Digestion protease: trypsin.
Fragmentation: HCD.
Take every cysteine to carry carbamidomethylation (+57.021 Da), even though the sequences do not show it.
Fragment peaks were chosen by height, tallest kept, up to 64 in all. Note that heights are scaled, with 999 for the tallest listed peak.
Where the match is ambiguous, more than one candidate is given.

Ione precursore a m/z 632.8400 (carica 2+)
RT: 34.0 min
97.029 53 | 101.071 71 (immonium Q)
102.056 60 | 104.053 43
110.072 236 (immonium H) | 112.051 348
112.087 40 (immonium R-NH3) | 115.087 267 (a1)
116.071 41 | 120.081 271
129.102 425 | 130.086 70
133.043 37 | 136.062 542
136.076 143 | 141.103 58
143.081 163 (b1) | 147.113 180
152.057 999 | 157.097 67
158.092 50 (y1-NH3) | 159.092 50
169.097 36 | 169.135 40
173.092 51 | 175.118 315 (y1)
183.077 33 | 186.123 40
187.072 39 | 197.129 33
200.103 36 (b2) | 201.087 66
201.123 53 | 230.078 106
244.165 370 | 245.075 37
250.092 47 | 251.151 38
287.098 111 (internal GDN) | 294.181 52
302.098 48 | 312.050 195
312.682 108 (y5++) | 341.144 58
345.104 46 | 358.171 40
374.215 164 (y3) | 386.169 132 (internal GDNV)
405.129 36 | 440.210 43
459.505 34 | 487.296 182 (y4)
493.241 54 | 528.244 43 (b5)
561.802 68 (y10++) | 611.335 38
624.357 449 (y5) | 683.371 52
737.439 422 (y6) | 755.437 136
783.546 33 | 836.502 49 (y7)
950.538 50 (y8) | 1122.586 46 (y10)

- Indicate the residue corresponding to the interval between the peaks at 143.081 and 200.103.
  gap=57.022; residue=glycine (G); residue mass=57.021

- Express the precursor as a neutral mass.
  Evaluating 2 × (m/z − 1.00728) gives 1263.665 Da.

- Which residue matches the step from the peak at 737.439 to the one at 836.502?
  Observed 99.063, residue mass 99.068, matched to valine (V).

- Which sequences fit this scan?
    (carb)-VGDNVLHLAQR, 0.99

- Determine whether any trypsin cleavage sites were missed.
  No missed cleavages.

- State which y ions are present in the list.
  y1, y3, y4, y5, y6, y7, y8 and y10.

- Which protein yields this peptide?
  Ferredoxin-2, mitochondrial (FDX2, Q6P4F2), residues 86 to 96.